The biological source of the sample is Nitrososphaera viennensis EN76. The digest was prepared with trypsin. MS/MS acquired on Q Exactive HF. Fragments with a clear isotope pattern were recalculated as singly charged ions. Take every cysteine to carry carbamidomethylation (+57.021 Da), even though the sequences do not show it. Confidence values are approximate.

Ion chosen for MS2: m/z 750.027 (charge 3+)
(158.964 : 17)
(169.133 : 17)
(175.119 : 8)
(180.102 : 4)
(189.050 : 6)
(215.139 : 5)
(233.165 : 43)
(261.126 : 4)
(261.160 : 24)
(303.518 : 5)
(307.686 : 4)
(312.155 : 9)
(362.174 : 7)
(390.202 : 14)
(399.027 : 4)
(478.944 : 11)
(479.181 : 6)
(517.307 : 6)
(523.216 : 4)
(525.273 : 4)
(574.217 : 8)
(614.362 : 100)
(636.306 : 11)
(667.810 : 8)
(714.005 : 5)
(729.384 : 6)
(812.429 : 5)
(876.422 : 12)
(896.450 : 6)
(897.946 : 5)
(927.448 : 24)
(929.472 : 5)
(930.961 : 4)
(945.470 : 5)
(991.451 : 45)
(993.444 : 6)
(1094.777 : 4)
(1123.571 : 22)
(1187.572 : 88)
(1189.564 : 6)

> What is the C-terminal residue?
Arginine, written R.

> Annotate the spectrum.
175.119 y1 +R, 517.307 y5, 614.362 y6 +P, 307.686 y6(2+), 729.384 y7 +D, 876.422 y8 +M(ox), 991.451 y9 +D, 1187.572 y11 +PV, 667.810 y12(2+) +M(ox), 261.160 b2 +FL, 390.202 b3 +E, 812.429 y8-64, 927.448 y9-64, 1123.571 y11-64, 896.450 b7-18, 233.165 a2, 215.139 int. TI, 261.126 int. IM(ox), 312.155 int. PVD, 362.174 int. TIM(ox), 525.273 int. YFTI, 574.217 int. PVDM(ox)D

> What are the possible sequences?
FLEYFTIM(ox)PVDM(ox)DPSGVVR
Match confidence: 99%

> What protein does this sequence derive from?
DUF1512 domain-containing protein (NVIE_007830, A0A060HP75), residues 106 to 124.

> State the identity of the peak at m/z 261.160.
The signal at m/z 261.160 is annotated b2: the first 2 residues (FL), charge 1+.